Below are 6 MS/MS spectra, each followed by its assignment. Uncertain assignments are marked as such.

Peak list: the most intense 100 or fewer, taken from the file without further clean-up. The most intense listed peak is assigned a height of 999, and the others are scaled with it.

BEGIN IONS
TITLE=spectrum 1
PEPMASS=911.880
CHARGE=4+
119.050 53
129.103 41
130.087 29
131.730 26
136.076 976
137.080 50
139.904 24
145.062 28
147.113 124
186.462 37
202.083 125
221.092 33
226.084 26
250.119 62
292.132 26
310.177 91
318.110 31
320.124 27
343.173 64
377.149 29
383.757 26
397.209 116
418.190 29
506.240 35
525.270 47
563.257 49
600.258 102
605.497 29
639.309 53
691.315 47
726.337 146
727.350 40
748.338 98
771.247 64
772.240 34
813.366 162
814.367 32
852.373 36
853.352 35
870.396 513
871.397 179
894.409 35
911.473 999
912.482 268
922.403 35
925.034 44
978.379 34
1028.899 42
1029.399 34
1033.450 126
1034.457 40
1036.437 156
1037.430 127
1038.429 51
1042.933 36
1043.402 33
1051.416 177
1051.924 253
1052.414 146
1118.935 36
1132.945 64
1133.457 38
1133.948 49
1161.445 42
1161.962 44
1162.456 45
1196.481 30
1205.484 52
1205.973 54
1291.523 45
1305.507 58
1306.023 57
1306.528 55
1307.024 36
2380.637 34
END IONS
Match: RGEYGQGSSNYGSEDRDNEYGSSNYGSSNQSYK at M+2
Assignment confidence: more likely than not
Competing matches: RGEYGQGSSNYGSEDRDN(deam)EYGSSNYGSSNQSYK at M+1 (less likely)
The 1 Da shift has two readings: isotope or deamidation.
Peak identities, assuming the first:
  129.103 y1-H2O
  130.087 y1-NH3
  136.076 Y immonium
  137.080 Y immonium 13C
  145.062 internal GS
  147.113 y1
  202.083 internal SN
  221.092 internal YG
  310.177 y2
  343.173 b3
  397.209 y3
  418.190 b8++
  506.240 b4
  525.270 y4
  563.257 b5
  600.258 b11++
  639.309 y5
  691.315 b6
  726.337 y6
  748.338 b7
  813.366 y7
  814.367 y7 13C
  852.373 y8-H2O
  853.352 y8-NH3
  870.396 y8
  871.397 y8 13C
  894.409 a9
  922.403 b9
  925.034 b25+++
  978.379 b18-NH3++
  1033.450 y9
  1034.457 y9 13C
  1036.437 b10
  1042.933 b19-NH3++
  1051.416 b19++
  1051.924 b19++ 13C
  1132.945 b20++
  1161.445 b21++
  1196.481 b22-NH3++
  1305.507 b24++

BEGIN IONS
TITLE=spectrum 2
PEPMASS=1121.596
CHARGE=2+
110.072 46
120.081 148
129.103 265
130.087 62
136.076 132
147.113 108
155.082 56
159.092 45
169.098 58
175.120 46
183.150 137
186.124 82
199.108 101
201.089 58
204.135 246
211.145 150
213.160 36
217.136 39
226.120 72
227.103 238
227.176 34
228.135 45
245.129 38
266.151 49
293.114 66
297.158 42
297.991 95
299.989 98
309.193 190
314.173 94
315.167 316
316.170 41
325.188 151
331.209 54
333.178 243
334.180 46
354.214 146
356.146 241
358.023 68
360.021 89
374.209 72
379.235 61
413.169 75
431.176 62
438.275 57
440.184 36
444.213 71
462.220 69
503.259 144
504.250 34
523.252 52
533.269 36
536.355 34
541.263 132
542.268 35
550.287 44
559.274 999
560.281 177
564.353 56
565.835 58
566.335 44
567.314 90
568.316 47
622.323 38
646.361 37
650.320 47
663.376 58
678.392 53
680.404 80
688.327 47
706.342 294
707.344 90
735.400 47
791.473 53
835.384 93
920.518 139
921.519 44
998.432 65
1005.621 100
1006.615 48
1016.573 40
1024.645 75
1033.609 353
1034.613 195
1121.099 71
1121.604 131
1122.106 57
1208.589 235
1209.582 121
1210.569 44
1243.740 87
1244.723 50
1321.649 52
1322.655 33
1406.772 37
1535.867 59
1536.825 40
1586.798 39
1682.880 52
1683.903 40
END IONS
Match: KGPAPLNLEIPLYEFPEEGK at M+1
Assignment confidence: almost certain
Competing matches: none
Elemental formula: C105H161N23O31 | Intensity explained: 78%
Peak identities:
  120.081 F immonium
  129.103 y1-H2O
  130.087 y1-NH3
  136.076 Y immonium
  147.113 y1
  155.082 internal GP
  169.098 b2-NH3
  183.150 internal PL-CO
  186.124 b2
  199.108 internal PE-CO
  204.135 y2
  211.145 internal PL
  217.136 internal FP-CO
  226.120 internal GPA
  227.103 internal PE
  228.135 internal LN
  245.129 internal FP
  266.151 b3-NH3
  293.114 internal YE
  315.167 y3-H2O
  316.170 y3-H2O 13C
  325.188 internal PLN
  333.178 y3
  334.180 y3 13C
  354.214 b4
  356.146 internal PEE
  374.209 internal PLY
  379.235 internal PAPL
  413.169 internal PEEG
  438.275 internal PLNL
  440.184 internal YEF
  444.213 y4-H2O
  462.220 y4
  536.355 a6
  541.263 y5-H2O
  542.268 y5-H2O 13C
  559.274 y5
  560.281 y5 13C
  564.353 b6
  565.835 b11++
  566.335 b11++ 13C
  567.314 internal PLNLE
  568.316 internal PLNLE 13C
  650.320 internal PLYEF
  678.392 b7
  688.327 y6-H2O
  706.342 y6
  707.344 y6 13C
  791.473 b8
  835.384 y7
  920.518 b9
  921.519 b9 13C
  998.432 y8
  1016.573 b10-NH3
  1033.609 b10
  1034.613 b10 13C
  1121.099 precursor++
  1121.604 precursor++ 13C
  1122.106 precursor++ 13C2
  1208.589 y10
  1209.582 y10 13C
  1243.740 b12
  1321.649 y11
  1322.655 y11 13C
  1535.867 b14

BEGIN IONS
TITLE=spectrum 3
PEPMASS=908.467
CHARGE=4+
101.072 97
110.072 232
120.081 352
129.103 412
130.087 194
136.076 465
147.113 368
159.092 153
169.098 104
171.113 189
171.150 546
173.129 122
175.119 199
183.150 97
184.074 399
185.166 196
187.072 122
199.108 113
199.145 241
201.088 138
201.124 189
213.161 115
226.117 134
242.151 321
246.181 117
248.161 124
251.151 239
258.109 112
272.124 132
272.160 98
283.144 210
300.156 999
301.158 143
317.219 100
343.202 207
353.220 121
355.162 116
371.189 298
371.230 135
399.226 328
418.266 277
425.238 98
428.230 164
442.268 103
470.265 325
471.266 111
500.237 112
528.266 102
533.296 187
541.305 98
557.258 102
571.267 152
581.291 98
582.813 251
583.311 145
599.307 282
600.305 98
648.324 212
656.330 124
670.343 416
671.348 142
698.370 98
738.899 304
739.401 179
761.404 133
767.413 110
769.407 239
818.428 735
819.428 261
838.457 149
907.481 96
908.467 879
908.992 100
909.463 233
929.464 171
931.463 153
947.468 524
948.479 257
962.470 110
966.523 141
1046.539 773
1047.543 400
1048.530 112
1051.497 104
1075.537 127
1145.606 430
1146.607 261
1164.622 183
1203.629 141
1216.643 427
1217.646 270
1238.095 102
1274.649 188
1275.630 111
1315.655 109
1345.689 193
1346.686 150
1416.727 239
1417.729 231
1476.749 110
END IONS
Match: VVDDGAGNPKVEVDYLNGVHTFSPQEISAMVLTK at M+1
Assignment confidence: about even
Competing matches: VVDDGAGNPKVEVDYLN(deam)GVHTFSPQEISAMVLTK (less likely)
The 1 Da shift has two readings: isotope or deamidation.
Peak identities, assuming the first:
  101.072 Q immonium
  110.072 H immonium
  120.081 F immonium
  129.103 y1-H2O
  130.087 y1-NH3
  136.076 Y immonium
  147.113 y1
  171.150 a2
  199.145 b2
  248.161 y2
  557.258 b6
  767.413 y14-H2O++
  962.470 b19-H2O++

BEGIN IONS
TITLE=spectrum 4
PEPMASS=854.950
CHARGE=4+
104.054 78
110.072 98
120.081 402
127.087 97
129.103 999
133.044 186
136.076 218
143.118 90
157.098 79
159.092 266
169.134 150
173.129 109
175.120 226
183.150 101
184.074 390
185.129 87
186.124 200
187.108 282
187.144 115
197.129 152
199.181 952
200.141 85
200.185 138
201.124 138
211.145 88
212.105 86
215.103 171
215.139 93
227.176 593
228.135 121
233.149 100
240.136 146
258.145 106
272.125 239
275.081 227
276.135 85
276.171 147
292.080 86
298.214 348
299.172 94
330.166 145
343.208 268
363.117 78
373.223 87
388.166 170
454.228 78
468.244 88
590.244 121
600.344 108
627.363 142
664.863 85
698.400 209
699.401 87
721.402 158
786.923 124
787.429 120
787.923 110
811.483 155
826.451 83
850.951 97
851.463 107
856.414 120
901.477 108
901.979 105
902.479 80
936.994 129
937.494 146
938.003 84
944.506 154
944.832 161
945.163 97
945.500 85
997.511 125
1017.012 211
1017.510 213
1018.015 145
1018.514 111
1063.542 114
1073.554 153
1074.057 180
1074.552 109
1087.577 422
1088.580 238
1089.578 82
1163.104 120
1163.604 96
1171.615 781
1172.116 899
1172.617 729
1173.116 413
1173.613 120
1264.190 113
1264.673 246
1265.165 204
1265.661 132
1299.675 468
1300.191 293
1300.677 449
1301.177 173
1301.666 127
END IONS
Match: IIAMC(cam)NIAGKPVIC(cam)ATQMLESMIKNPRPTR at M+3
Assignment confidence: almost certain
Competing matches: none
Elemental formula: C145H253N43O41S5 | Intensity explained: 47%
Peak identities:
  104.054 M immonium
  133.044 C(cam) immonium
  175.120 y1
  199.181 a2
  200.185 a2 13C
  227.176 b2
  276.171 y2
  298.214 b3
  299.172 internal NIA
  330.166 internal LES
  363.117 internal AMC(cam)
  373.223 y3
  388.166 internal C(cam)NI
  600.344 y10++
  664.863 y11++
  721.402 y12++
  786.923 y13++
  787.429 y13++ 13C
  850.951 y14++
  901.477 y15++
  901.979 y15++ 13C
  902.479 y15++ 13C2
  936.994 y16++
  937.494 y16++ 13C
  938.003 y16++ 13C2
  1017.012 y17++
  1017.510 y17++ 13C
  1018.015 y17++ 13C2
  1018.514 y17++ 13C3
  1073.554 y18++
  1074.057 y18++ 13C
  1074.552 y18++ 13C2
  1163.104 y20-NH3++
  1163.604 y20-NH3++ 13C
  1171.615 y20++
  1172.116 y20++ 13C
  1172.617 y20++ 13C2
  1173.116 y20++ 13C3
  1264.190 y22++
  1299.675 y23++

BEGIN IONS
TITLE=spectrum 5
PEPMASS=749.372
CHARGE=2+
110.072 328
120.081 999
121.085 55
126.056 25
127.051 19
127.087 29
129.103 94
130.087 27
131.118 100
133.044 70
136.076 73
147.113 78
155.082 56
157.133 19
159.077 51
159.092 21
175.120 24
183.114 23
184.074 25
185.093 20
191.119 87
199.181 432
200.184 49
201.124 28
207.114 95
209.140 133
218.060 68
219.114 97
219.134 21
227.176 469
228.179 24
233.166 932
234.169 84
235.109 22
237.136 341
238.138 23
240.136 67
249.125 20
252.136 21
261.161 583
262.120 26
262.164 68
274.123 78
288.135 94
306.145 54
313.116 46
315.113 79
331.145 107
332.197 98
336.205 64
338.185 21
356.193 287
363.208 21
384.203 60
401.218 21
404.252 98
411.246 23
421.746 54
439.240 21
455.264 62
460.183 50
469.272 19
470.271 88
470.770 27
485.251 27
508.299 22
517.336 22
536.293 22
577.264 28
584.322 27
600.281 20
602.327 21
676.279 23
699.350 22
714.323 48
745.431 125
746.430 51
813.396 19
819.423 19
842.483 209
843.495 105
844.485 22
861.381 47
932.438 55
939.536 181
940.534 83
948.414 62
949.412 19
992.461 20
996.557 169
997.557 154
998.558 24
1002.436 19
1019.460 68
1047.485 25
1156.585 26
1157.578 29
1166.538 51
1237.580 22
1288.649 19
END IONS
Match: IFASFNDTFVHVT
Assignment confidence: almost certain
Competing matches: none
Elemental formula: C71H100N16O20 | Intensity explained: 54%
Peak identities:
  110.072 H immonium
  120.081 F immonium
  121.085 F immonium 13C
  159.077 internal AS
  191.119 internal FA-CO
  201.124 y2-H2O
  207.114 internal SF-CO
  209.140 internal VH-CO
  219.114 internal FA
  219.134 y2
  233.166 a2
  234.169 a2 13C
  235.109 internal SF
  237.136 internal VH
  238.138 internal VH 13C
  249.125 internal TF
  261.161 b2
  262.120 internal FN
  262.164 b2 13C
  288.135 internal FAS-H2O
  306.145 internal FAS
  332.197 b3
  336.205 internal VHV
  338.185 y3-H2O
  356.193 y3
  384.203 internal FVH
  401.218 b4-H2O
  455.264 y4
  485.251 internal TFVH
  584.322 y5-H2O
  602.327 y5
  932.438 y8
  1166.538 y10
  1237.580 y11

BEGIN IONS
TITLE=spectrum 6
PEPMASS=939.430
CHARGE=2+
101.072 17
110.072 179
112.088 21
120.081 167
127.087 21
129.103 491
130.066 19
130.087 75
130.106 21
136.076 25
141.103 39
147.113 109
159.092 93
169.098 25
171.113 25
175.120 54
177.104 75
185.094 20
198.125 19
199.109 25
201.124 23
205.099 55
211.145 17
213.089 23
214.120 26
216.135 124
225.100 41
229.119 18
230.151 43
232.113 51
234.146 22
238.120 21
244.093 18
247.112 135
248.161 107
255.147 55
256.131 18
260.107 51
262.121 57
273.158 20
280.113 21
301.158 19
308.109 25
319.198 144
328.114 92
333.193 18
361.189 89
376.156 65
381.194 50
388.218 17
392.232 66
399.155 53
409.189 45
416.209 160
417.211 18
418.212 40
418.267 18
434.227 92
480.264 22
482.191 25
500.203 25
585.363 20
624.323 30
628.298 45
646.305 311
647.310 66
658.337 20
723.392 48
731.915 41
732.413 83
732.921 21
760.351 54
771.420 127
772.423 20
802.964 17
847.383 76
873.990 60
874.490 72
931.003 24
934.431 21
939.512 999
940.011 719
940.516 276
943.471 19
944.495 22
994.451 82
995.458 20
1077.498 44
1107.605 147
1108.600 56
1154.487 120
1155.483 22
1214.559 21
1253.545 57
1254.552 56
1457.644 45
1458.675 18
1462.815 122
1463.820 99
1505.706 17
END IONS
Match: SKGFGFVC(cam)FSNPDDATK at M+1
Assignment confidence: almost certain
Competing matches: none
Elemental formula: C83H121N21O27S | Intensity explained: 39%
Peak identities:
  120.081 F immonium
  129.103 y1-H2O
  130.087 y1-NH3
  130.106 y1-H2O 13C
  147.113 y1
  198.125 b2-H2O
  199.109 b2-NH3
  216.135 b2
  230.151 y2-H2O
  248.161 y2
  255.147 b3-H2O
  256.131 b3-NH3
  262.121 internal GFG
  273.158 b3
  319.198 y3
  328.114 internal PDD
  333.193 internal KGF
  399.155 internal PDDA
  409.189 internal GFGF
  416.209 y4-H2O
  417.211 y4-H2O 13C
  434.227 y4
  500.203 internal PDDAT
  624.323 b6
  628.298 y6-H2O
  646.305 y6
  647.310 y6 13C
  723.392 b7
  760.351 y7
  847.383 y8
  994.451 y9
  995.458 y9 13C
  1154.487 y10
  1155.483 y10 13C
  1253.545 y11
  1254.552 y11 13C
  1457.644 y13

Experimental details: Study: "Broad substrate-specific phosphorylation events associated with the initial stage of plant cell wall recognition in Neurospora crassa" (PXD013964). Source organism: Neurospora crassa. Conditions of this sample: strain: FGSC 2489; genotype: wild type; medium: Vogel's salts, pre-grown on 2% sucrose; treatment: cellobiose; dose: 0.5%; time: 2 minute. Proteolytic enzyme: trypsin. Recorded on Q Exactive.